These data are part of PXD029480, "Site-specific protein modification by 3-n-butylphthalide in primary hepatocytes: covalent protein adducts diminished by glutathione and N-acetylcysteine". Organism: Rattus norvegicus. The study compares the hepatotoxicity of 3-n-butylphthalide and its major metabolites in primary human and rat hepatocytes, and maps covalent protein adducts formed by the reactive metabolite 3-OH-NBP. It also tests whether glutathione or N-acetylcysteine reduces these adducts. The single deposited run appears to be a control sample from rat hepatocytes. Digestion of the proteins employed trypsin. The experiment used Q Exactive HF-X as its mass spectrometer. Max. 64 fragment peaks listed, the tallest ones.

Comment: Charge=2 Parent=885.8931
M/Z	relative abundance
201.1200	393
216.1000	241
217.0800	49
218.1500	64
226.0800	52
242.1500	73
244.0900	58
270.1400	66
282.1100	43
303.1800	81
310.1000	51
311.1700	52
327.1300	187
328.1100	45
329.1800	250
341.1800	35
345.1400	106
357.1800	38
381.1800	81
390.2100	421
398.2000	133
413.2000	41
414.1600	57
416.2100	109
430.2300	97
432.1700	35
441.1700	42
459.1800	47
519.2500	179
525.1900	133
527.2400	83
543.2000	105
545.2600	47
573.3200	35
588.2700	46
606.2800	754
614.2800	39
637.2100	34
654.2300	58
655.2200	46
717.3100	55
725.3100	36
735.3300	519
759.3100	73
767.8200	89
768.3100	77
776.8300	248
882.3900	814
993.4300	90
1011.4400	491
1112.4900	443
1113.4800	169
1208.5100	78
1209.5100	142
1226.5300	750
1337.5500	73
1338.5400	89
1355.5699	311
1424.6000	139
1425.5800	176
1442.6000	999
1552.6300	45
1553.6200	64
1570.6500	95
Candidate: SLQSENTEFESESQR, probability 0.99
PTMs: none | Share of listed intensity explained: 83% | Measured neutral mass: 1769.772 Da | Specificity: one end was not made by the enzyme | Order not shown by the fragments: S1-L2, Q14-R15
Interpreted peaks:
b2	201.1200
int SE	217.0800
int EN-H2O	226.0800
int LQ	242.1500
int EN	244.0900
y2	303.1800
b3-H2O	311.1700
int QSE-H2O	327.1300
b3	329.1800
int QSE	345.1400
y3	390.2100
b4-H2O	398.2000
b4	416.2100
int SENT	432.1700
int QSEN	459.1800
y4	519.2500
b5-H2O	527.2400
b5	545.2600
y5-H2O	588.2700
y5	606.2800
y6-H2O	717.3100
y6	735.3300
y13-H2O²⁺	776.8300
y7	882.3900
y8-H2O	993.4300
y8	1011.4400
y9	1112.4900
y10-H2O	1208.5100
y10-NH3	1209.5100
y10	1226.5300
y11-H2O	1337.5500
y11-NH3	1338.5400
y11	1355.5699
y12-H2O	1424.6000
y12-NH3	1425.5800
y12	1442.6000
y13-H2O	1552.6300
y13-NH3	1553.6200
y13	1570.6500